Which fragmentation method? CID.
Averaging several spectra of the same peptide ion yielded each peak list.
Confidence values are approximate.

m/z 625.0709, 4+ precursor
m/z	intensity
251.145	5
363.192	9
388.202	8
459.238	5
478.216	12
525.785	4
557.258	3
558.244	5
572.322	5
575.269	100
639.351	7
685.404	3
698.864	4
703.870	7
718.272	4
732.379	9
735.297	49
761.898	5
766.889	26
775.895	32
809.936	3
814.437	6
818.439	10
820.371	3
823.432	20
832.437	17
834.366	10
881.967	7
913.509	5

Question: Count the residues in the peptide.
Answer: A total of 22 residues.

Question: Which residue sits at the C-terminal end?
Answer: Arginine, i.e. R.

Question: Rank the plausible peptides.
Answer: IHHALLEVHVQEGSLVC(+57.02)PDTSR
P(correct): 99%

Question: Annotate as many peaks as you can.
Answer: 575.269 is y5, 735.297 is y6, 775.895 is b14++, 766.889 is b14-H2O++, 823.432 is b15-H2O++, 832.437 is b15++, 478.216 is y4, 834.366 is y7, 732.379 is b13++, 363.192 is y3, 388.202 is b3, 881.967 is b16++, 639.351 is b11++, 703.870 is b12++, 814.437 is b7, 558.244 is y5-NH3, 913.509 is b8, 572.322 is b5, 459.238 is b4, 251.145 is b2, 718.272 is y6-NH3, 525.785 is b9++, 685.404 is b6, 557.258 is y5-H2O